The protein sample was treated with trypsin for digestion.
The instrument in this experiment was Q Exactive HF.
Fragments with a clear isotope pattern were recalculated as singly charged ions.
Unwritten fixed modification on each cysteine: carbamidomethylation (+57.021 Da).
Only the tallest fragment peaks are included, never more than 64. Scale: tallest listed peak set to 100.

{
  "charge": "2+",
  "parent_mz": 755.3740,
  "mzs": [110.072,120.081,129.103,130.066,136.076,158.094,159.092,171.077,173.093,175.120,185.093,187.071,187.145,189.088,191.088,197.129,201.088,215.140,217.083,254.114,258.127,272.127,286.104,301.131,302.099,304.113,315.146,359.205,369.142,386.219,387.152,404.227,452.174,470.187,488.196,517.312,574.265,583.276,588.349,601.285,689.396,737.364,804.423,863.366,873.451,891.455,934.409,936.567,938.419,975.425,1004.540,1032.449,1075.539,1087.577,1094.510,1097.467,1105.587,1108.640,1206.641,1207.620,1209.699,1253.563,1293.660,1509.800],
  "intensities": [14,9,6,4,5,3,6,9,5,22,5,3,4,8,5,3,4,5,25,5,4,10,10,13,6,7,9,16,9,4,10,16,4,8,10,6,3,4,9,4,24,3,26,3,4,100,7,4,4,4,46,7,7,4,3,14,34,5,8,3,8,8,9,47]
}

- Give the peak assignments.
  m/z 175.120: y1
m/z 404.227: y4
m/z 517.312: y5
m/z 588.349: y6
m/z 689.396: y7
m/z 804.423: y8
m/z 891.455: y9
m/z 1004.540: y10
m/z 1105.587: y11
m/z 1206.641: y12
m/z 1293.660: y13
m/z 217.083: b2
m/z 304.113: b3
m/z 158.094: y1-NH3
m/z 386.219: y4-H2O
m/z 873.451: y9-H2O
m/z 1087.577: y11-H2O
m/z 286.104: b3-H2O
m/z 387.152: b4-H2O
m/z 488.196: b5-H2O
m/z 601.285: b6-H2O
m/z 975.425: b10-H2O
m/z 189.088: a2
m/z 173.093: internal TA
m/z 187.145: internal TL-CO
m/z 197.129: internal TL-H2O
m/z 215.140: internal TL

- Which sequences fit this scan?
  TDSTTLSDTAISAAR [0.99]

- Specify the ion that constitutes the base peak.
  The peak at m/z 891.455 is assigned to y9, which represents the last 9 residues (SDTAISAAR), charge 1+.

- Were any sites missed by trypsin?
  None present.